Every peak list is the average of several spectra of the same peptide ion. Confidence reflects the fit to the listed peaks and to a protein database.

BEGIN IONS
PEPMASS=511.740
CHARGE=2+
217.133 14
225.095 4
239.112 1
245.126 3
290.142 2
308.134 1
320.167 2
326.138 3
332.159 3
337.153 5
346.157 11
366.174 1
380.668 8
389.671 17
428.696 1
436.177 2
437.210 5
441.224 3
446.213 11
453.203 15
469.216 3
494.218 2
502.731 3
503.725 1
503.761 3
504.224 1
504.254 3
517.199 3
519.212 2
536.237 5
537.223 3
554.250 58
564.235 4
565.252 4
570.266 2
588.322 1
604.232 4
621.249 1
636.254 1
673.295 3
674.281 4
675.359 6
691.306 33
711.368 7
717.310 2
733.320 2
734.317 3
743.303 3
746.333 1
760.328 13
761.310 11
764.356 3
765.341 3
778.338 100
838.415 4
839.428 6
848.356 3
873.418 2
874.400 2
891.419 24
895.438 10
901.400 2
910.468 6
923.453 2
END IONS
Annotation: [(217.133, "a2"), (225.095, "int. SH"), (239.112, "int. HT"), (245.126, "b2"), (290.142, "y2"), (308.134, "int. SHT-H2O"), (326.138, "int. SHT"), (332.159, "b3"), (337.153, "y5-H2O^2"), (346.157, "y5^2"), (380.668, "y6-H2O^2"), (389.671, "y6^2"), (436.177, "y3-NH3"), (437.210, "y7-H2O^2"), (441.224, "a4"), (446.213, "y7^2"), (453.203, "y3"), (469.216, "b4"), (502.731, "p-H2O^2"), (517.199, "int. HTYD"), (536.237, "y4-H2O"), (537.223, "y4-NH3"), (554.250, "y4"), (570.266, "b5"), (673.295, "y5-H2O"), (674.281, "y5-NH3"), (691.306, "y5"), (733.320, "b6"), (760.328, "y6-H2O"), (761.310, "y6-NH3"), (778.338, "y6"), (848.356, "b7"), (874.400, "y7-NH3"), (891.419, "y7")]
Candidate: MLSHTYDR 99%
PTMs: none | Bond coverage: 7 of 7 | Residues the ladder does not order: none

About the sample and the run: Sample organism: Zea mays. Peptides were fragmented with CID.